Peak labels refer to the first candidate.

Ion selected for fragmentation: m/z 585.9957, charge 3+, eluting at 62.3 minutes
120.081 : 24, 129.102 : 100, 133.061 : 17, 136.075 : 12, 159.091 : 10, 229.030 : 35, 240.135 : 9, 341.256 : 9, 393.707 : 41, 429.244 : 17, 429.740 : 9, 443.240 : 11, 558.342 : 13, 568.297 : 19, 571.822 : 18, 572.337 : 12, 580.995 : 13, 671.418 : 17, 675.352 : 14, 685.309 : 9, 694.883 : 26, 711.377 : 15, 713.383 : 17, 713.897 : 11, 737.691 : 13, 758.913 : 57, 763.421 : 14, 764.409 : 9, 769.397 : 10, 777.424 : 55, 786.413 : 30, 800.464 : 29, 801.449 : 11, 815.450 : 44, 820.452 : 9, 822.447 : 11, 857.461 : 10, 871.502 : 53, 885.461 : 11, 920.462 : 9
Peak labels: y5 (558.34) | y6 +L (671.42) | y7 +E (800.46) | y8 +A (871.50) | b7 (786.41) | b7^2+ (393.71) | b8^2+ +V (443.24) | b13^2+ (713.38) | b14^2+ +Q (777.42) | b7-17 (769.40)
Candidate peptides:
#1 KRGLESDVAELRAQLA | high
Modifications: none; Chemical formula: C74H130N24O25; Theoretical neutral mass: 1754.9639 Da; Source protein: Lamin-B2 (LMNB2, Q03252); Location: 170-185; Species: Homo sapiens; Residues whose order the peaks leave open: K1-D7, R12-A13, L15-A16

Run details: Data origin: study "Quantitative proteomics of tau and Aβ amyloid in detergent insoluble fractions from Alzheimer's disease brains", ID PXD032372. Organism(s): Homo sapiens. Sample details: material: frontal cortex; clinical group: Alzheimer's disease. Enzyme used for proteolysis: Lys-N. Tandem mass spectra were obtained on Orbitrap Eclipse by means of HCD fragmentation.